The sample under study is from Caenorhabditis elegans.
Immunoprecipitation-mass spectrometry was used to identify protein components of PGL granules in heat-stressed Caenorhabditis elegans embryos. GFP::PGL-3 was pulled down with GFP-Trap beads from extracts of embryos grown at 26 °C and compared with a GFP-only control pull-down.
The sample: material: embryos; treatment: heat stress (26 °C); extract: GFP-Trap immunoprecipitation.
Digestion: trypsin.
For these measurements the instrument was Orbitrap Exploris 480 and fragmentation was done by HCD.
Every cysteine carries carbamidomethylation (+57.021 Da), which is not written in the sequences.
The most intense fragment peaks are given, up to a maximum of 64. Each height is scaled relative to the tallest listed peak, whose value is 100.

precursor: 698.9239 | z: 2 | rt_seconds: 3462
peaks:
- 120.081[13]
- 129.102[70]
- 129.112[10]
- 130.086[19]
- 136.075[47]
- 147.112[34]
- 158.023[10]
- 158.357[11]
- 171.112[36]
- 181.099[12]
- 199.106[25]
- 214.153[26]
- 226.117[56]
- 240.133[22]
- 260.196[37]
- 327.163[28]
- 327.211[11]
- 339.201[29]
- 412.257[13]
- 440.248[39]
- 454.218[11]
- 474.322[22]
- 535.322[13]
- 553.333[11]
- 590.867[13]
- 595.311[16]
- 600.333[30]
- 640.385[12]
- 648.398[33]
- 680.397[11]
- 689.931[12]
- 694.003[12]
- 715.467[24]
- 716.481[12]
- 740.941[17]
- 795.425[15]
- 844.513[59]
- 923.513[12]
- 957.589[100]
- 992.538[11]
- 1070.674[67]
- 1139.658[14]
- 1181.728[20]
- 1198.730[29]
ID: TPQILELQTILK [near certain, 99%]
Modifications: none; Elemental formula: C64H113N15O19; Precursor error: -0.3 ppm; Share of listed intensity explained: 68%; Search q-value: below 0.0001; Neutral mass: 1395.833 Da
Explained peaks: 129.10: y1-H2O | 130.09: y1-NH3 | 147.11: y1 | 171.11: a2 | 181.10: b2-H2O | 199.11: b2 | 226.12: int PQ | 260.20: y2 | 327.16: b3 | 339.20: int PQI | 440.25: b4 | 474.32: y4 | 535.32: b5-H2O | 553.33: b5 | 590.87: y10-H2O++ | 648.40: y11++ | 715.47: y6 | 844.51: y7 | 923.51: b8 | 957.59: y8 | 1070.67: y9 | 1198.73: y10